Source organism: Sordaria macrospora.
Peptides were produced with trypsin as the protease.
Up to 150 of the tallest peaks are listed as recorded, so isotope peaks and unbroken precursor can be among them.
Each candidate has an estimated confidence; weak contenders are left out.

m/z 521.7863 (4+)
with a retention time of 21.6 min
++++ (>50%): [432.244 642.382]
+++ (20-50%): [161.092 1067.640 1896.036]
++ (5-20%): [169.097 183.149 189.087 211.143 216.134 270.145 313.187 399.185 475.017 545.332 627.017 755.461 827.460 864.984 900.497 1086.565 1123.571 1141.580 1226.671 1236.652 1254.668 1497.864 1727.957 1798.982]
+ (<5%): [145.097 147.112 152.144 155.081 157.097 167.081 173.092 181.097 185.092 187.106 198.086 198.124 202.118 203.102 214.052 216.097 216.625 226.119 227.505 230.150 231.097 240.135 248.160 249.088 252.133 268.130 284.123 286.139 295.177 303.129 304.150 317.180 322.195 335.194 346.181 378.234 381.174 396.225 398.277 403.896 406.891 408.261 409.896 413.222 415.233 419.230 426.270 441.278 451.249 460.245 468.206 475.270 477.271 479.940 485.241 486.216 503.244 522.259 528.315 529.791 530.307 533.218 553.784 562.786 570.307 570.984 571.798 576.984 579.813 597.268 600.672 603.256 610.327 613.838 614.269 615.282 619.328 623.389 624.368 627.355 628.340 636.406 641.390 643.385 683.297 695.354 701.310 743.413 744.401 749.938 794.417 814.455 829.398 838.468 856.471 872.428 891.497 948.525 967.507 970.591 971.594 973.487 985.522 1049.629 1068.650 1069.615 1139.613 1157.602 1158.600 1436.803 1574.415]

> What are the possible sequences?
STPATESQSKPSKIPLPSTK (confidence 0.99)

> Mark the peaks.
145.097 internal AT-CO; 147.112 y1; 155.081 internal AT-H2O; 157.097 internal PS-CO; 161.092 a2; 167.081 internal PS-H2O; 169.097 internal PA; 173.092 internal AT; 183.149 internal IP-CO; 185.092 internal PS; 189.087 b2; 198.086 internal SQ-H2O; 198.124 internal SK-H2O; 203.102 internal TE-CO; 211.143 internal IP; 216.097 internal SQ; 216.134 internal SK; 216.625 y4(2+); 230.150 y2-H2O; 231.097 internal TE; 248.160 y2; 252.133 internal TPA-H2O; 268.130 b3-H2O; 270.145 internal TPA; 286.139 b3; 295.177 internal SKP-H2O; 303.129 internal SQS; 313.187 internal SKP; 317.180 y3-H2O; 335.194 y3; 378.234 y7(2+); 399.185 internal PATE; 426.270 internal PSKI; 432.244 y4; 441.278 internal KPSK; 486.216 internal PATES; 545.332 y5; 624.368 y6-H2O; 636.406 internal PSKIPL; 642.382 y6; 643.385 y6 13C; 755.461 y7; 948.525 y18(2+); 970.591 y9; 971.594 y9 13C; 1049.629 y10-H2O; 1067.640 y10; 1068.650 y10 13C; 1497.864 y14; 1727.957 y16; 1798.982 y17; 1896.036 y18

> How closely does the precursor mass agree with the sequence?
Compared with the calculated m/z (521.7863), the error amounts to 0.0 ppm.

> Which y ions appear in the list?
y1, y2, y3, y4, y5, y6, y7, y9, y10, y14, y16, y17 and y18.